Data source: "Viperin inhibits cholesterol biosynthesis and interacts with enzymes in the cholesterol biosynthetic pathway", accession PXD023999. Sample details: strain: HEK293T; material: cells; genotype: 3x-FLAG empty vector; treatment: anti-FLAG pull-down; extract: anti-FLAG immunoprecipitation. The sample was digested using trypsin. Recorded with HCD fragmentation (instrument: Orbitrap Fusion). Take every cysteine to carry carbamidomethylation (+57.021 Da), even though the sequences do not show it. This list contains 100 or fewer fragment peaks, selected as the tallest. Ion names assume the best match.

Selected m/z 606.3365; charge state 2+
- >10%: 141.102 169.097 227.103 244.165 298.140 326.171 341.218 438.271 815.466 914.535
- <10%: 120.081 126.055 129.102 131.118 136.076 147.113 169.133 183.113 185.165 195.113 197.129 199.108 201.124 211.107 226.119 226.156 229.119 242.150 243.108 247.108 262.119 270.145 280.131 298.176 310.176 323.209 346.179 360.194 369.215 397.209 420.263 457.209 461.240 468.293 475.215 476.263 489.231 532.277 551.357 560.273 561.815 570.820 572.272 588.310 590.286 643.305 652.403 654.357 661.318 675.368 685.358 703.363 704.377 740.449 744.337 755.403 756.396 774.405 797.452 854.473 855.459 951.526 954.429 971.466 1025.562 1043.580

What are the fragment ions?
438.271 -> y4; 815.466 -> y7; 341.218 -> y3; 298.140 -> b3; 227.103 -> internal PQ(deam); 914.535 -> y8; 141.102 -> a2; 326.171 -> internal PQ(deam)V; 169.097 -> b2; 244.165 -> y2; 1043.580 -> y9; 570.820 -> y10^2+; 369.215 -> a4; 652.403 -> y6; 199.108 -> internal PQ(deam)-CO; 397.209 -> b4; 551.357 -> y5; 136.076 -> imm. Y; 756.396 -> b7-H2O; 774.405 -> b7; 561.815 -> y10-H2O^2+; 643.305 -> b6-H2O; 703.363 -> internal PQ(deam)VYTI; 420.263 -> y4-H2O; 280.131 -> b3-H2O; 195.113 -> internal PP; 201.124 -> internal Q(deam)V-CO; 129.102 -> y1-H2O; 226.156 -> y2-H2O; 532.277 -> a5; 590.286 -> internal PQ(deam)VYT; 147.113 -> y1; 661.318 -> b6; 229.119 -> internal Q(deam)V; 1025.562 -> y9-H2O; 560.273 -> b5; 323.209 -> y3-H2O; 270.145 -> a3; 797.452 -> y7-H2O

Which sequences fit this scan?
{"APQ(deam)VYTIPPPK": "99%"}